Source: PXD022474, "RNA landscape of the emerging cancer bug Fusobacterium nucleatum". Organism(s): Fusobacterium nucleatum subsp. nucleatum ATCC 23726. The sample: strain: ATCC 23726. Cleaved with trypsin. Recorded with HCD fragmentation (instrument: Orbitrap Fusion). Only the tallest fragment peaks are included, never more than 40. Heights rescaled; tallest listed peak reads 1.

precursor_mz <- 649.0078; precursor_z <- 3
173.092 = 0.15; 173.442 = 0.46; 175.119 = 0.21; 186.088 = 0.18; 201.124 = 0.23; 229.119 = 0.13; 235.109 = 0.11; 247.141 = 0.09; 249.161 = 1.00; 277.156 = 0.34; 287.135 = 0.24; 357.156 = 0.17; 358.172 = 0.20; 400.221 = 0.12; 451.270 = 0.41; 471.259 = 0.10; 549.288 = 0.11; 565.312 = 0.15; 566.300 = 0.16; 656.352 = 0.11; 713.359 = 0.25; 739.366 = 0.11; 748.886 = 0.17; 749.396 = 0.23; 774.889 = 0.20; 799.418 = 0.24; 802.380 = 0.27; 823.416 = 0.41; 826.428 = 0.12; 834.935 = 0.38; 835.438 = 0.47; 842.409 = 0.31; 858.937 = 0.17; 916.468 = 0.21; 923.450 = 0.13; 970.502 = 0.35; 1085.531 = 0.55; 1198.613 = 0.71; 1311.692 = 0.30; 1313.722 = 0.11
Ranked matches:
- IYATGQILDKEFDYLR (very strong)
Modified residues: none
Error: +1.2 ppm
Bonds covered: 13 of 15
Protein's organism: Fusobacterium nucleatum
Measured neutral mass: 1944.002 Da
Residues whose order the peaks leave open: G5-Q6, Y14-L15
Fragment matches:
175.119  y1
451.270  y3
566.300  y4
713.359  y5
842.409  y6
970.502  y7
1085.531  y8
1198.613  y9
1311.692  y10
656.352  y10++
748.886  y12++
799.418  y13++
834.935  y14++
916.468  y15++
277.156  b2
826.428  y14-NH3++
739.366  b13-NH3++
249.161  a2
173.092  internal-AT
186.088  internal-GQ
201.124  internal-LD-CO
229.119  internal-LD
235.109  internal-YA
287.135  internal-TGQ
358.172  internal-ATGQ
400.221  internal-TGQI
835.438  y14++ M+1